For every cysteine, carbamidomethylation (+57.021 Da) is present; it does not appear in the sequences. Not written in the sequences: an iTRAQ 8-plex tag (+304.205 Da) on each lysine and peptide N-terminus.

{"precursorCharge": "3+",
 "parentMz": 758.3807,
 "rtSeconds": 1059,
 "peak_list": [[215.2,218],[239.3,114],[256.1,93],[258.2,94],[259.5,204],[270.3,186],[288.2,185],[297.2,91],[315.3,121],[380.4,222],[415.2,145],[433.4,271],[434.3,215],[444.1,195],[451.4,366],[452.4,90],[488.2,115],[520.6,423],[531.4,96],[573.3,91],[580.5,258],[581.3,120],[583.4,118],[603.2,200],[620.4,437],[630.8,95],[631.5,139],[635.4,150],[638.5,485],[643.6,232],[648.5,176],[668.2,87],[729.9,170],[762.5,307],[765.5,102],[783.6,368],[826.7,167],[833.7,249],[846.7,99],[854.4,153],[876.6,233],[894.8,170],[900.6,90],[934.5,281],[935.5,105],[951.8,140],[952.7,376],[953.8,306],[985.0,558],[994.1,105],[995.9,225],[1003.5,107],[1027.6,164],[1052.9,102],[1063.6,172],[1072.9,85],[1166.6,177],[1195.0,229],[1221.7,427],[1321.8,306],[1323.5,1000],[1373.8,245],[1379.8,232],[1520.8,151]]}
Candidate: QSQGQCDLTGEGQEK 99%
Formula: C78[13C]14H153N27[15N]2O35S | Monoisotopic mass: 2272.1215 Da | Explained intensity: 24% | Source protein: Elongation factor-like GTPase 1 (Efl1, A6JCK4) | Precursor neutral mass: 2272.120 Da | Residues whose order the peaks leave open: S2-Q3, G4-D7, T9-G10
Ion assignments:
m/z 451.4: y1
m/z 580.5: y2
m/z 765.5: y4
m/z 583.4: y8^2+
m/z 433.4: b1
m/z 648.5: b3
m/z 1221.7: b8
m/z 1379.8: b10
m/z 783.6: b12^2+
m/z 876.6: y5-H2O
m/z 631.5: b3-NH3
m/z 620.4: a3
m/z 452.4: y1 13C
m/z 581.3: y2 13C

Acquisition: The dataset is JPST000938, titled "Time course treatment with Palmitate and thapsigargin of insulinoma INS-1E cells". The origin of the sample is Rattus rattus. The sample: material: INS-1E insulinoma cells; strain: INS-1E. The protease used was trypsin. The measurements used LTQ Orbitrap Velos as the mass spectrometer and CID for fragmentation. Expect fragment mass errors of up to 0.5 m/z.